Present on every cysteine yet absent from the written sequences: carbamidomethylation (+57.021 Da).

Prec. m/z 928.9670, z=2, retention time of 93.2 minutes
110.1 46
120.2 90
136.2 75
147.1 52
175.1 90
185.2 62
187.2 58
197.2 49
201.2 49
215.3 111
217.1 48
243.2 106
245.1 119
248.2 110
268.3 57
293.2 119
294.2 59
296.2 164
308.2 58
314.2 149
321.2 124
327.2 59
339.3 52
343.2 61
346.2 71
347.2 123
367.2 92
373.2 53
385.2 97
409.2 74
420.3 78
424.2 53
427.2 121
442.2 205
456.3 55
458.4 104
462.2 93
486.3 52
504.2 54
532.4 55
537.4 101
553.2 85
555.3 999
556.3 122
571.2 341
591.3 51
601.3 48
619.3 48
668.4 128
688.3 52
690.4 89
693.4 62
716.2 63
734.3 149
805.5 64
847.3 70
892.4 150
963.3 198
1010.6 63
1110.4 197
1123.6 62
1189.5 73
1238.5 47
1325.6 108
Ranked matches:
1. (pyro)-QNTDEYIDNILPPLTK 99%
Modifications: cyclisation to pyroglutamate on the N-terminus
Formula: C83H129N19O29
Matched intensity: 44%
Cleavages seen: 10 of 15
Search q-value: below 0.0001
Stretches of unproven order: Q1-T3, D8-I10, P13-L14
Peak annotations:
147.1 → y1+
248.2 → y2+
458.4 → y4+
555.3 → y5+
668.4 → y6+
1010.6 → y9+
1123.6 → y10+
327.2 → b3+
442.2 → b4+
571.2 → b5+
734.3 → b6+
847.3 → b7+
1189.5 → b10+
343.2 → y3-H2O+
537.4 → y5-H2O+
424.2 → b4-H2O+
553.2 → b5-H2O+
716.2 → b6-H2O+
136.2 → imm(Y)
556.3 → y5+ 13C

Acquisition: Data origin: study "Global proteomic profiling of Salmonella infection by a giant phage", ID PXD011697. Experimental condition: organism: Salmonella enterica serovar Typhimurium; material: cells; medium: M9CA medium with glucose. Digestion enzyme: trypsin. Acquired on Orbitrap Fusion Lumos. Expect fragment mass errors of up to 0.5 m/z.